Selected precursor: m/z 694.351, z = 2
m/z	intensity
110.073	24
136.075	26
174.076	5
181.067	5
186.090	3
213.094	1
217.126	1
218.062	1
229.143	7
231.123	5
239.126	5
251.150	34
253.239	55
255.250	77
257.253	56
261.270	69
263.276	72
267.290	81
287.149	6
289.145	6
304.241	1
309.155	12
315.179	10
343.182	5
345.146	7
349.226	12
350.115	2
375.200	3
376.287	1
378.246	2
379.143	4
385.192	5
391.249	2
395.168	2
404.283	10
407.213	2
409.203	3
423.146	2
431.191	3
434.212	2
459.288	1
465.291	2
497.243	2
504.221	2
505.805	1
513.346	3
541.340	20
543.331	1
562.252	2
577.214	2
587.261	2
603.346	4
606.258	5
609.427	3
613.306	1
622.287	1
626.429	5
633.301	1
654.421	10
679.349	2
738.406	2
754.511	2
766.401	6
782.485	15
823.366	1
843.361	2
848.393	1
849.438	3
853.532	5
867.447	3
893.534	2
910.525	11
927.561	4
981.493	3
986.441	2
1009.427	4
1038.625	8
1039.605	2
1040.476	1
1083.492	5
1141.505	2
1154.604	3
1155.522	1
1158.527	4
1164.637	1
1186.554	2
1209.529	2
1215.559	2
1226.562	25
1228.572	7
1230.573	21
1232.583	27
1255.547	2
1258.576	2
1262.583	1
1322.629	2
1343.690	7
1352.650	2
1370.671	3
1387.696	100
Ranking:
- (+304.21)-PGSGYTNTMR (confidence 0.60)
Measured neutral mass: 1386.687 Da
Fragment matches:
m/z 136.075: Y immonium
m/z 407.213: y3
m/z 459.288: b2
m/z 504.221: y4-NH3
m/z 603.346: b4
m/z 622.287: y5
m/z 738.406: a5
m/z 766.401: b5
m/z 849.438: b6-H2O
m/z 867.447: b6
m/z 981.493: b7
m/z 986.441: y9
m/z 1387.696: precursor

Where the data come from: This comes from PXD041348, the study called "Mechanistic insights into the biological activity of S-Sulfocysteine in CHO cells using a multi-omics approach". The sample was sourced from Cricetulus griseus. Conditions of this sample: run type: fraction series; strain: CHO-K1 GS; material: cells; extract: tryptic peptides, high pH reversed-phase fraction; fraction: fraction 2. Proteins were proteolysed with trypsin. Instrument for these spectra: timsTOF Pro.